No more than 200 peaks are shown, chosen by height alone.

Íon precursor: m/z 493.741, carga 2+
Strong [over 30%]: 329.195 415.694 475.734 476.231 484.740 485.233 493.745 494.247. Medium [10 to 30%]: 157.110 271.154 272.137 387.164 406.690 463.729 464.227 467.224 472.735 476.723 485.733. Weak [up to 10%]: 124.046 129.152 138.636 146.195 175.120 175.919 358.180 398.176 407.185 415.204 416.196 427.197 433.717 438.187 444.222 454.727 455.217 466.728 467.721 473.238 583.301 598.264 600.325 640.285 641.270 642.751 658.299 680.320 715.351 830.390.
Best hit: RDDRDGPR, 99%
Elemental formula: C37H63N17O15; Intensity explained: 67%; Backbone bonds with an ion: 6 of 7; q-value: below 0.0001; Source protein: Eukaryotic translation initiation factor 3 subunit A (LOC113502878, A0A7E5WI27); Species: Trichoplusia ni
Annotated peaks:
* 485.233 = prec-NH3++
* 493.745 = prec++
* 484.740 = prec-H2O++
* 329.195 = y3
* 415.694 = y7++
* 494.247 = prec++ isotope
* 485.733 = prec-NH3++ isotope
* 272.137 = b2
* 387.164 = b3
* 157.110 = y1-H2O
* 406.690 = b7++
* 407.185 = y7-NH3++
* 358.180 = y6++
* 444.222 = y4
* 658.299 = b5
* 641.270 = b5-NH3
* 175.120 = y1
* 416.196 = y7++ isotope
* 600.325 = y5
* 715.351 = y6
* 427.197 = y4-NH3
* 398.176 = b7-NH3++
* 583.301 = y5-NH3
* 640.285 = b5-H2O

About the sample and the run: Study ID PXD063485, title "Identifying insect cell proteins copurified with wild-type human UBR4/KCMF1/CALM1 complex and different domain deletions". Derived from Trichoplusia ni. Experimental condition: strain: High Five cells; material: purified recombinant human UBR4/KCMF1/CALM1 complex with copurified insect proteins; extract: HisTrap affinity and size-exclusion purification. The protease here was trypsin. Fragment spectra were generated by HCD and measured on Orbitrap Exploris 480.